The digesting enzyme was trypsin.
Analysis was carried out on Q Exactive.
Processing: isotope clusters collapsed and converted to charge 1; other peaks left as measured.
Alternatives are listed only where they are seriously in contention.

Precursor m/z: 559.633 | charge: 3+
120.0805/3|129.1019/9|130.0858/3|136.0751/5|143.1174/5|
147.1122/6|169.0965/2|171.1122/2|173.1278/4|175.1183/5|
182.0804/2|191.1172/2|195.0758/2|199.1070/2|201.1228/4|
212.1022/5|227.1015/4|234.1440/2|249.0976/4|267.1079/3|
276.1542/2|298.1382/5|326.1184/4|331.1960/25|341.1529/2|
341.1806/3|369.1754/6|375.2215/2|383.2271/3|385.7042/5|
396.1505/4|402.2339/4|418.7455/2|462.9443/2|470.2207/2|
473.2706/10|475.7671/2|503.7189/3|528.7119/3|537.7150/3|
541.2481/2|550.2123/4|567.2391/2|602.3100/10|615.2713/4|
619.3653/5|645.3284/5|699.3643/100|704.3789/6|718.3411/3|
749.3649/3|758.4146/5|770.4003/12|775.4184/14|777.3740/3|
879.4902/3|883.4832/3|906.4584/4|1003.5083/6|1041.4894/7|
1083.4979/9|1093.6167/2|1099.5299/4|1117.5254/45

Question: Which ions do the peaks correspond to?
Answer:
699.3643  y7
331.1960  y3
770.4003  y8
602.3100  y6
473.2706  y5
129.1019  y1-H2O
147.1122  y1
369.1754  int. APEA
298.1382  int. APE
212.1022  b2
385.7042  y8++
227.1015  int. PE
402.2339  y4
130.0858  y1-NH3
883.4832  y9
341.1806  y7-H2O++
777.3740  b7-NH3
470.2207  int. PDEK
195.0758  b2-NH3
1093.6167  y11
169.0965  int. AP
567.2391  b5-NH3
234.1440  y2
199.1070  int. PE-CO

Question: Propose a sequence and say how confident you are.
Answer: NPDEKPLIAPEAAPSK
Match confidence: 99%

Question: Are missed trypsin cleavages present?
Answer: Zero missed sites.